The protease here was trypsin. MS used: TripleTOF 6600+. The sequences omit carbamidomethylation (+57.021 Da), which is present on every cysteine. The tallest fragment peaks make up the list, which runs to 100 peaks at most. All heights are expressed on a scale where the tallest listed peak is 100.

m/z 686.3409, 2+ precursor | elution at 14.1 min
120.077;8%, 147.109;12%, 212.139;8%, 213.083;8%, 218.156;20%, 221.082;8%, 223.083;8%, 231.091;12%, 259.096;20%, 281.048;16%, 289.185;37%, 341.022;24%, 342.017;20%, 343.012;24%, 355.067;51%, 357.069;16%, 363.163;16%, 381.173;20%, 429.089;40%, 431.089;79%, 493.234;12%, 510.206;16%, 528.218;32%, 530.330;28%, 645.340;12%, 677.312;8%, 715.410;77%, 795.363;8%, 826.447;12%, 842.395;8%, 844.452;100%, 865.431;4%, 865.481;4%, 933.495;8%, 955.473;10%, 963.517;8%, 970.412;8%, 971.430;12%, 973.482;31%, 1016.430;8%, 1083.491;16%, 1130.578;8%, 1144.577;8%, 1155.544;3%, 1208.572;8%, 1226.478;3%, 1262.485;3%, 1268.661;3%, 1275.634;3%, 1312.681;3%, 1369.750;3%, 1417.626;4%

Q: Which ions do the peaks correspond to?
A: 289.185 (y3); 381.173 (b4-H2O); 530.330 (y5); 715.410 (y7); 826.447 (y8-H2O); 844.452 (y8); 970.412 (b9); 1083.491 (b10)

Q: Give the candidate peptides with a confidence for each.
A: (pyro)-QVSTEEGQQLAAK (confident)

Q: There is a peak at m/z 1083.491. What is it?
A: mz=1083.491; ion=b10; description=the first 10 residues (QVSTEEGQQL), charge 1+

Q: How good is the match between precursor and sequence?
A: By calculation the m/z is 686.3412, which means an error of -0.4 ppm.

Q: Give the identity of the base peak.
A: m/z 844.452 is identified as y8, representing the last 8 residues (EGQQLAAK), charge 1+.

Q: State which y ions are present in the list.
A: y3, y5, y7 and y8.